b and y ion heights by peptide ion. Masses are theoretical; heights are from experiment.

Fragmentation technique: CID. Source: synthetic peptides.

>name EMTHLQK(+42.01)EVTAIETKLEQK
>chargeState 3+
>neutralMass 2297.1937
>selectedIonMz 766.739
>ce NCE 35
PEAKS
259.153 (rel. int. 3)(y4^2+)  261.090 (rel. int. 4)(b2)  275.171 (rel. int. 16)(y2)  323.200 (rel. int. 2)(y5^2+)  362.138 (rel. int. 2)(b3)  373.724 (rel. int. 11)(y6^2+)
404.214 (rel. int. 11)(y3)  438.245 (rel. int. 8)(y7^2+)  455.726 (rel. int. 7)(b7^2+)  494.787 (rel. int. 14)(y8^2+)  499.197 (rel. int. 13)(b4)  517.298 (rel. int. 39)(y4)
520.247 (rel. int. 23)(b8^2+)  530.306 (rel. int. 13)(y9^2+)  569.782 (rel. int. 10)(b9^2+)  580.830 (rel. int. 28)(y10^2+)  612.281 (rel. int. 20)(b5)  620.306 (rel. int. 21)(b10^2+)
630.364 (rel. int. 19)(y11^2+)  645.393 (rel. int. 30)(y5)  655.824 (rel. int. 14)(b11^2+)  694.885 (rel. int. 42)(y12^2+)  712.366 (rel. int. 15)(b12^2+)  740.340 (rel. int. 33)(b6)
746.441 (rel. int. 80)(y6)  776.887 (rel. int. 2)(b13^2+)  779.938 (rel. int. 11)(y13^2+)  827.411 (rel. int. 9)(b14^2+)  843.967 (rel. int. 37)(y14^2+)  875.483 (rel. int. 100)(y7)
891.459 (rel. int. 11)(b15^2+)  900.509 (rel. int. 54)(y15^2+)  910.445 (rel. int. 13)(b7)  948.001 (rel. int. 21)(b16^2+)  969.039 (rel. int. 49)(y16^2+)  988.567 (rel. int. 69)(y8)
1012.522 (rel. int. 94)(b17^2+)  1019.563 (rel. int. 40)(y17^2+)  1039.488 (rel. int. 26)(b8)  1059.604 (rel. int. 39)(y9)  1076.551 (rel. int. 48)(b18^2+)  1085.083 (rel. int. 7)(y18^2+)
1138.556 (rel. int. 20)(b9)  1160.652 (rel. int. 50)(y10)  1239.604 (rel. int. 5)(b10)  1259.721 (rel. int. 11)(y11)  1310.641 (rel. int. 10)(b11)  1388.763 (rel. int. 5)(y12)
1423.725 (rel. int. 13)(b12)  1552.768 (rel. int. 3)(b13)

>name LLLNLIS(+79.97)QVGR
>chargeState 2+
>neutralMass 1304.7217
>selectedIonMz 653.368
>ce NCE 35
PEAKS
227.175 (rel. int. 15)(b2)  232.140 (rel. int. 31)(y2)  331.209 (rel. int. 15)(y3)  340.259 (rel. int. 9)(b3)  370.179 (rel. int. 4)(y6^2+)  454.302 (rel. int. 18)(b4)
459.267 (rel. int. 13)(y4)  483.742 (rel. int. 7)(y8^2+)  540.284 (rel. int. 68)(y9^2+)  567.386 (rel. int. 34)(b5)  596.826 (rel. int. 44)(y10^2+)  626.266 (rel. int. 100)(y5)
680.471 (rel. int. 14)(b6)  739.350 (rel. int. 29)(y6)  847.469 (rel. int. 3)(b7)  852.434 (rel. int. 18)(y7)  966.477 (rel. int. 26)(y8)  975.527 (rel. int. 3)(b8)
1074.596 (rel. int. 19)(b9)  1079.561 (rel. int. 17)(y9)  1131.617 (rel. int. 12)(b10)

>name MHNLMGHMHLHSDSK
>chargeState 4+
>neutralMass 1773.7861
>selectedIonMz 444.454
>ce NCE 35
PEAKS
234.145 (rel. int. 21)(y2)  269.107 (rel. int. 10)(b2)  287.135 (rel. int. 2)(y5^2+)  343.677 (rel. int. 2)(y6^2+)  364.507 (rel. int. 3)(y9^3+)  383.150 (rel. int. 3)(b3)
411.181 (rel. int. 2)(b7^2+)  412.206 (rel. int. 12)(y7^2+)  427.194 (rel. int. 3)(y11^3+)  436.204 (rel. int. 26)(y4)  464.889 (rel. int. 2)(y12^3+)  476.701 (rel. int. 2)(b8^2+)
477.727 (rel. int. 4)(y8^2+)  496.234 (rel. int. 3)(b4)  502.903 (rel. int. 14)(y13^3+)  514.557 (rel. int. 100)(b13^3+)  543.568 (rel. int. 5)(b14^3+)  545.231 (rel. int. 6)(b9^2+)
546.256 (rel. int. 4)(y9^2+)  548.589 (rel. int. 26)(y14^3+)  573.263 (rel. int. 3)(y5)  574.767 (rel. int. 6)(y10^2+)  601.773 (rel. int. 3)(b10^2+)  627.274 (rel. int. 1)(b5)
640.287 (rel. int. 7)(y11^2+)  684.296 (rel. int. 1)(b6)  696.829 (rel. int. 2)(y12^2+)

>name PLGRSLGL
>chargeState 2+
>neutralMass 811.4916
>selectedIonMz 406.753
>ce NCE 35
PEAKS
132.102 (rel. int. 3)(y1)  189.123 (rel. int. 5)(y2)  211.144 (rel. int. 14)(b2)  212.637 (rel. int. 2)(b4^2+)  256.153 (rel. int. 2)(b5^2+)  312.695 (rel. int. 9)(b6^2+)
341.206 (rel. int. 7)(b7^2+)  358.227 (rel. int. 2)(y7^2+)  389.239 (rel. int. 3)(y4)  424.267 (rel. int. 2)(b4)  511.299 (rel. int. 1)(b5)  545.341 (rel. int. 1)(y5)
602.362 (rel. int. 100)(y6)  624.383 (rel. int. 8)(b6)  681.404 (rel. int. 6)(b7)  715.446 (rel. int. 29)(y7)

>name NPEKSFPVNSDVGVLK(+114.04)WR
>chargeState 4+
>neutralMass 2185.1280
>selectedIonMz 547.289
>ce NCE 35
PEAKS
175.119 (rel. int. 5)(y1)  201.784 (rel. int. 2)(y3^3+)  212.103 (rel. int. 3)(b2)  235.124 (rel. int. 2)(b4^2+)  302.172 (rel. int. 11)(y3^2+)  324.531 (rel. int. 2)(y7^3+)
341.146 (rel. int. 3)(b3)  352.174 (rel. int. 4)(b6^2+)  358.714 (rel. int. 59)(y4^2+)  361.198 (rel. int. 65)(y2)  362.873 (rel. int. 4)(y8^3+)  391.884 (rel. int. 19)(y9^3+)
400.701 (rel. int. 17)(b7^2+)  408.248 (rel. int. 11)(y5^2+)  429.898 (rel. int. 11)(y10^3+)  436.759 (rel. int. 30)(y6^2+)  450.235 (rel. int. 38)(b8^2+)  462.921 (rel. int. 1)(y11^3+)
469.241 (rel. int. 7)(b4)  486.293 (rel. int. 31)(y7^2+)  495.272 (rel. int. 89)(y12^3+)  507.256 (rel. int. 6)(b9^2+)  550.772 (rel. int. 2)(b10^2+)  556.273 (rel. int. 3)(b5)
573.306 (rel. int. 4)(y14^3+)  587.322 (rel. int. 26)(y9^2+)  603.336 (rel. int. 76)(y3)  608.286 (rel. int. 33)(b11^2+)  609.320 (rel. int. 18)(b16^3+)  616.004 (rel. int. 8)(y15^3+)
644.344 (rel. int. 100)(y10^2+)  657.820 (rel. int. 9)(b12^2+)  659.018 (rel. int. 20)(y16^3+)  671.346 (rel. int. 5)(b17^3+)  686.331 (rel. int. 86)(b13^2+)  691.369 (rel. int. 41)(y17^3+)
693.878 (rel. int. 20)(y11^2+)  703.341 (rel. int. 23)(b6)  716.420 (rel. int. 53)(y4)  735.865 (rel. int. 46)(b14^2+)  742.404 (rel. int. 38)(y12^2+)  792.407 (rel. int. 9)(b15^2+)
815.489 (rel. int. 4)(y5)  859.455 (rel. int. 1)(y14^2+)  872.510 (rel. int. 13)(y6)  899.462 (rel. int. 4)(b8)  913.476 (rel. int. 4)(b16^2+)  971.578 (rel. int. 2)(y7)

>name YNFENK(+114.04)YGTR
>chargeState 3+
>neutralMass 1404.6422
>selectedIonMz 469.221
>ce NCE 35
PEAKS
175.119 (rel. int. 3)(y1)  248.629 (rel. int. 11)(y4^2+)  276.167 (rel. int. 3)(y2)  278.114 (rel. int. 30)(b2)  333.188 (rel. int. 73)(y3)  369.698 (rel. int. 21)(y5^2+)
425.182 (rel. int. 12)(b3)  426.720 (rel. int. 20)(y6^2+)  455.706 (rel. int. 15)(b6^2+)  491.241 (rel. int. 8)(y7^2+)  496.251 (rel. int. 63)(y4)  537.238 (rel. int. 14)(b7^2+)
554.225 (rel. int. 9)(b4)  564.775 (rel. int. 100)(y8^2+)  565.749 (rel. int. 46)(b8^2+)  616.273 (rel. int. 5)(b9^2+)  621.797 (rel. int. 20)(y9^2+)  668.267 (rel. int. 27)(b5)
738.389 (rel. int. 1)(y5)  852.432 (rel. int. 2)(y6)  910.405 (rel. int. 3)(b6)

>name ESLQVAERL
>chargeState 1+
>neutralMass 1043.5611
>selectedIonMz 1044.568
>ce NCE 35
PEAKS
417.246 (rel. int. 3)(y3)  458.225 (rel. int. 3)(b4)  488.283 (rel. int. 5)(y4)  557.293 (rel. int. 7)(b5)  587.351 (rel. int. 6)(y5)  628.330 (rel. int. 5)(b6)
715.410 (rel. int. 4)(y6)  757.373 (rel. int. 7)(b7)  828.494 (rel. int. 6)(y7)  913.474 (rel. int. 82)(b8)  915.526 (rel. int. 100)(y8)

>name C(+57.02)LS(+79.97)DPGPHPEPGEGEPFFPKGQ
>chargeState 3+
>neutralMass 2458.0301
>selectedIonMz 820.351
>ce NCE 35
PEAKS
274.122 (rel. int. 5)(b2)  332.193 (rel. int. 6)(y3)  410.721 (rel. int. 36)(y7^2+)  429.246 (rel. int. 40)(y4)  441.120 (rel. int. 8)(b3)  503.753 (rel. int. 2)(y9^2+)
556.147 (rel. int. 33)(b4)  576.314 (rel. int. 16)(y5)  585.718 (rel. int. 2)(b10^2+)  596.785 (rel. int. 2)(y11^2+)  634.244 (rel. int. 3)(b11^2+)  645.312 (rel. int. 34)(y12^2+)
653.200 (rel. int. 1)(b5)  662.755 (rel. int. 2)(b12^2+)  710.221 (rel. int. 2)(b6)  723.382 (rel. int. 12)(y6)  727.276 (rel. int. 11)(b13^2+)  755.787 (rel. int. 8)(b14^2+)
758.359 (rel. int. 15)(y14^2+)  875.415 (rel. int. 5)(y16^2+)  903.926 (rel. int. 5)(y17^2+)  942.369 (rel. int. 5)(b17^2+)  944.333 (rel. int. 5)(b8)  949.478 (rel. int. 4)(y8)
952.452 (rel. int. 100)(y18^2+)  1006.499 (rel. int. 8)(y9)  1015.903 (rel. int. 8)(b18^2+)  1064.430 (rel. int. 2)(b19^2+)  1093.465 (rel. int. 15)(y20^2+)  1170.429 (rel. int. 4)(b10)
1289.616 (rel. int. 3)(y12)  1515.711 (rel. int. 2)(y14)  1639.609 (rel. int. 1)(b15)

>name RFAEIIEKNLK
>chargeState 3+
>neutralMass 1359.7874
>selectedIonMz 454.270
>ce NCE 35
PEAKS
147.113 (rel. int. 5)(y1)  251.671 (rel. int. 4)(y4^2+)  252.632 (rel. int. 1)(b4^2+)  260.197 (rel. int. 2)(y2)  304.177 (rel. int. 1)(b2)  309.174 (rel. int. 1)(b5^2+)
316.192 (rel. int. 3)(y5^2+)  365.716 (rel. int. 2)(b6^2+)  372.734 (rel. int. 32)(y6^2+)  374.240 (rel. int. 11)(y3)  375.214 (rel. int. 12)(b3)  429.276 (rel. int. 52)(y7^2+)
430.237 (rel. int. 28)(b7^2+)  493.798 (rel. int. 4)(y8^2+)  502.335 (rel. int. 24)(y4)  504.257 (rel. int. 97)(b4)  529.316 (rel. int. 6)(y9^2+)  551.306 (rel. int. 18)(b9^2+)
602.850 (rel. int. 3)(y10^2+)  607.848 (rel. int. 13)(b10^2+)  617.341 (rel. int. 100)(b5)  631.377 (rel. int. 67)(y5)  730.425 (rel. int. 17)(b6)  744.461 (rel. int. 25)(y6)
857.545 (rel. int. 1)(y7)  859.467 (rel. int. 10)(b7)  987.562 (rel. int. 3)(b8)

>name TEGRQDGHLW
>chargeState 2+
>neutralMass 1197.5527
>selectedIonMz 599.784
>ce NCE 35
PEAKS
205.097 (rel. int. 4)(y1)  318.181 (rel. int. 11)(y2)  441.197 (rel. int. 50)(b8^2+)  444.220 (rel. int. 2)(b4)  455.240 (rel. int. 1)(y3)  484.738 (rel. int. 21)(y8^2+)
497.739 (rel. int. 100)(b9^2+)  512.262 (rel. int. 9)(y4)  549.260 (rel. int. 2)(y9^2+)  572.279 (rel. int. 5)(b5)  627.289 (rel. int. 1)(y5)  687.306 (rel. int. 15)(b6)
744.327 (rel. int. 4)(b7)  881.386 (rel. int. 23)(b8)  968.470 (rel. int. 3)(y8)  994.470 (rel. int. 3)(b9)

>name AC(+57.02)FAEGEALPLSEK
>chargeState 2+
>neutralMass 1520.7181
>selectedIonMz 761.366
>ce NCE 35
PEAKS
232.075 (rel. int. 2)(b2)  276.155 (rel. int. 2)(y2)  363.187 (rel. int. 6)(y3)  379.143 (rel. int. 6)(b3)  450.181 (rel. int. 6)(b4)  476.271 (rel. int. 2)(y4)
573.324 (rel. int. 100)(y5)  579.223 (rel. int. 13)(b5)  636.245 (rel. int. 4)(b6)  645.832 (rel. int. 7)(y12^2+)  686.408 (rel. int. 26)(y6)  725.848 (rel. int. 7)(y13^2+)
836.324 (rel. int. 19)(b8)  886.488 (rel. int. 8)(y8)  943.509 (rel. int. 41)(y9)  949.408 (rel. int. 64)(b9)  1046.461 (rel. int. 2)(b10)  1072.552 (rel. int. 21)(y10)
1143.589 (rel. int. 14)(y11)  1159.545 (rel. int. 9)(b11)  1246.577 (rel. int. 3)(b12)  1290.658 (rel. int. 14)(y12)  1375.620 (rel. int. 4)(b13)

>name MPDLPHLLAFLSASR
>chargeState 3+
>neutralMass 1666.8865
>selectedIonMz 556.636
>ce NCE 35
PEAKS
175.119 (rel. int. 3)(y1)  229.101 (rel. int. 8)(b2)  262.151 (rel. int. 5)(y2)  333.188 (rel. int. 20)(y3)  340.690 (rel. int. 3)(y6^2+)  344.127 (rel. int. 12)(b3)
346.165 (rel. int. 22)(b6^2+)  376.208 (rel. int. 27)(y7^2+)  402.707 (rel. int. 53)(b7^2+)  420.220 (rel. int. 70)(y4)  432.751 (rel. int. 5)(y8^2+)  457.212 (rel. int. 25)(b4)
459.249 (rel. int. 57)(b8^2+)  489.293 (rel. int. 17)(y9^2+)  494.768 (rel. int. 73)(b9^2+)  533.304 (rel. int. 67)(y5)  568.302 (rel. int. 28)(b10^2+)  606.348 (rel. int. 18)(y11^2+)
624.844 (rel. int. 20)(b11^2+)  662.890 (rel. int. 22)(y12^2+)  668.360 (rel. int. 17)(b12^2+)  680.373 (rel. int. 42)(y6)  691.323 (rel. int. 25)(b6)  703.879 (rel. int. 10)(b13^2+)
720.404 (rel. int. 50)(y13^2+)  747.395 (rel. int. 5)(b14^2+)  751.410 (rel. int. 52)(y7)  768.930 (rel. int. 100)(y14^2+)  804.407 (rel. int. 10)(b7)  864.494 (rel. int. 27)(y8)
917.491 (rel. int. 2)(b8)  977.578 (rel. int. 3)(y9)  988.528 (rel. int. 5)(b9)  1135.597 (rel. int. 2)(b10)

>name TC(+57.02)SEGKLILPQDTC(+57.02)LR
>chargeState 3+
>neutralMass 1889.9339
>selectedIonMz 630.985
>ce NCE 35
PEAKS
262.086 (rel. int. 5)(b2)  445.213 (rel. int. 100)(y7^2+)  448.234 (rel. int. 2)(y3)  478.160 (rel. int. 2)(b4)  501.755 (rel. int. 28)(y8^2+)  549.281 (rel. int. 4)(y4)
550.294 (rel. int. 4)(b10^2+)  558.298 (rel. int. 2)(y9^2+)  614.324 (rel. int. 7)(b11^2+)  663.277 (rel. int. 3)(b6)  664.308 (rel. int. 9)(y5)  671.837 (rel. int. 2)(b12^2+)
707.398 (rel. int. 7)(y12^2+)  722.361 (rel. int. 2)(b13^2+)  771.919 (rel. int. 4)(y13^2+)  776.361 (rel. int. 4)(b7)  792.367 (rel. int. 6)(y6)  802.376 (rel. int. 2)(b14^2+)
815.435 (rel. int. 54)(y14^2+)  858.918 (rel. int. 2)(b15^2+)  889.445 (rel. int. 54)(b8)  895.450 (rel. int. 3)(y15^2+)  1002.529 (rel. int. 41)(b9)  1115.588 (rel. int. 2)(y9)

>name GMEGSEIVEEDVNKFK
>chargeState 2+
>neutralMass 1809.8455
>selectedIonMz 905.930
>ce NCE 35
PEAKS
294.181 (rel. int. 7)(y2)  318.112 (rel. int. 3)(b3)  422.276 (rel. int. 4)(y3)  462.165 (rel. int. 2)(b5)  536.319 (rel. int. 13)(y4)  554.288 (rel. int. 5)(y9^2+)
591.208 (rel. int. 6)(b6)  610.830 (rel. int. 2)(y10^2+)  635.388 (rel. int. 28)(y5)  675.351 (rel. int. 6)(y11^2+)  704.292 (rel. int. 12)(b7)  718.867 (rel. int. 4)(y12^2+)
747.378 (rel. int. 41)(y13^2+)  750.414 (rel. int. 24)(y6)  759.343 (rel. int. 2)(b14^2+)  803.360 (rel. int. 25)(b8)  811.899 (rel. int. 32)(y14^2+)  832.877 (rel. int. 5)(b15^2+)
877.419 (rel. int. 6)(y15^2+)  879.457 (rel. int. 38)(y7)  932.403 (rel. int. 6)(b9)  1008.500 (rel. int. 78)(y8)  1061.446 (rel. int. 5)(b10)  1107.568 (rel. int. 100)(y9)
1176.473 (rel. int. 15)(b11)  1220.652 (rel. int. 48)(y10)  1275.541 (rel. int. 6)(b12)  1349.695 (rel. int. 11)(y11)  1389.584 (rel. int. 4)(b13)  1436.727 (rel. int. 5)(y12)
1493.748 (rel. int. 8)(y13)  1517.679 (rel. int. 7)(b14)  1622.791 (rel. int. 3)(y14)  1664.747 (rel. int. 8)(b15)